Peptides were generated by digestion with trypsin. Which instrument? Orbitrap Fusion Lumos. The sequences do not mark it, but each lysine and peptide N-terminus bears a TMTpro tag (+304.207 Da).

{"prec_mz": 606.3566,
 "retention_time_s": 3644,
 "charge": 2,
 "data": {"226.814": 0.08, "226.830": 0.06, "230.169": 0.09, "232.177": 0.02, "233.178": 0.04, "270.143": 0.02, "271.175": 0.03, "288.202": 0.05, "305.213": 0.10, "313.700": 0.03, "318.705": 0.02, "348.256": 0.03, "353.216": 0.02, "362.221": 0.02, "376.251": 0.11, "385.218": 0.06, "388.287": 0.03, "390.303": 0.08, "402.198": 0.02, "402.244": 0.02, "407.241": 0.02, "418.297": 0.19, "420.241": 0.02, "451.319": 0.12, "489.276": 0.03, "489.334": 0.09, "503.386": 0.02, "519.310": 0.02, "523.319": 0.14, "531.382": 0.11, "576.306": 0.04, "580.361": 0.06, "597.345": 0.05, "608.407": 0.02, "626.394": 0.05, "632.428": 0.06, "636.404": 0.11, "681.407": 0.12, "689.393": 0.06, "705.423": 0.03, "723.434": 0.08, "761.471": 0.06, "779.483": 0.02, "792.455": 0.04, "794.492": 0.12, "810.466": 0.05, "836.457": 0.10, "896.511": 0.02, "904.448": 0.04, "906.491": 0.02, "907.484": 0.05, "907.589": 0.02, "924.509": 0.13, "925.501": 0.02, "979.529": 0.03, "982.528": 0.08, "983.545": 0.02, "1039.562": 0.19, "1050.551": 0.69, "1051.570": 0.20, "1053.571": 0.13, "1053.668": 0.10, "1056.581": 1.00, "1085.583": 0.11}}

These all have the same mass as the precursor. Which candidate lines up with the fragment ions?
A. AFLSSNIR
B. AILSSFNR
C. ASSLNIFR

The answer is AFLSSNIR, option A.

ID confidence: 99%
Peak identities: y2 = 288.202, y3 = 402.244, y4 = 489.276, y5 = 576.306, y6 = 689.393, y7 = 836.457, b1 = 376.251, b2 = 523.319, b3 = 636.404, b4 = 723.434, b5 = 810.466, b6 = 924.509, y2-NH3 = 271.175, y3-NH3 = 385.218, b4-H2O = 705.423, b5-H2O = 792.455, b6-H2O = 906.491, b6-NH3 = 907.484, a1 = 348.256, a3 = 608.407, a6 = 896.511, precursor-H2O^2 = 597.345, LSSN internal = 402.198, cleaved tag = 305.213